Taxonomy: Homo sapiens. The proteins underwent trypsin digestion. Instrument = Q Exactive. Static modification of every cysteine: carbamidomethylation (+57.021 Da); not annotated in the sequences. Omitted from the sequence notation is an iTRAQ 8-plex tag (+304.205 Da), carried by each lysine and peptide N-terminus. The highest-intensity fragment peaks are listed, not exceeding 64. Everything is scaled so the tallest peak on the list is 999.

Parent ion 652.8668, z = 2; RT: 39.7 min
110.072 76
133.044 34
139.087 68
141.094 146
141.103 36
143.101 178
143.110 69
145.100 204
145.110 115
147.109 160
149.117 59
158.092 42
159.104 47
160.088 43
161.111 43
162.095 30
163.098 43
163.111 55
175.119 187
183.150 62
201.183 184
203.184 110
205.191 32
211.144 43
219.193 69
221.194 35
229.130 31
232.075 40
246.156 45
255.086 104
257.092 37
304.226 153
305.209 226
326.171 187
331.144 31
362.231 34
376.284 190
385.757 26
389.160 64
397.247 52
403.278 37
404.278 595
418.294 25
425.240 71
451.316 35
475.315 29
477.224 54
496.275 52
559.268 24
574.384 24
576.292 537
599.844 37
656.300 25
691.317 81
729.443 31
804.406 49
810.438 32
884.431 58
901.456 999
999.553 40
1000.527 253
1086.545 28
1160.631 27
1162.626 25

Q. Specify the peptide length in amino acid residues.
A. 9 residues.

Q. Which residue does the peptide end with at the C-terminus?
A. It is arginine (R).

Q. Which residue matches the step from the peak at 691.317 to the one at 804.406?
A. A gap of 113.089 fits leucine or isoleucine (L/I), residue mass 113.084.

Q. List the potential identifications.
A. VPLDVACAR
Confidence: almost certain, 99%

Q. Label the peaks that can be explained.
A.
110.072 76 unassigned
133.044 34 C(cam) immonium
139.087 68 unassigned
141.094 146 unassigned
141.103 36 unassigned
143.101 178 unassigned
143.110 69 unassigned
145.100 204 unassigned
145.110 115 unassigned
147.109 160 unassigned
149.117 59 unassigned
158.092 42 y1-NH3
159.104 47 unassigned
160.088 43 unassigned
161.111 43 unassigned
162.095 30 unassigned
163.098 43 unassigned
163.111 55 unassigned
175.119 187 y1
183.150 62 internal PL-CO
201.183 184 unassigned
203.184 110 unassigned
205.191 32 unassigned
211.144 43 internal PL
219.193 69 unassigned
221.194 35 unassigned
229.130 31 y2-NH3
232.075 40 internal AC
246.156 45 y2
255.086 104 unassigned
257.092 37 unassigned
304.226 153 unassigned
305.209 226 unassigned
326.171 187 internal PLD
331.144 31 internal VAC
362.231 34 unassigned
376.284 190 a1
385.757 26 unassigned
389.160 64 y3-NH3
397.247 52 unassigned
403.278 37 unassigned
404.278 595 b1
418.294 25 unassigned
425.240 71 internal PLDV
451.316 35 unassigned
475.315 29 unassigned
477.224 54 y4
496.275 52 internal PLDVA
559.268 24 y5-NH3
574.384 24 unassigned
576.292 537 y5
599.844 37 unassigned
656.300 25 unassigned
691.317 81 y6
729.443 31 b4
804.406 49 y7
810.438 32 unassigned
884.431 58 y8-NH3
901.456 999 y8
999.553 40 unassigned
1000.527 253 unassigned
1086.545 28 unassigned
1160.631 27 unassigned
1162.626 25 unassigned

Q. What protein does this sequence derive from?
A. Plectin (PLEC, Q15149), residues 3289 to 3297.

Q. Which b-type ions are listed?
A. b1 and b4.

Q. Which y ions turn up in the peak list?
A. y1, y2, y4, y5, y6, y7 and y8.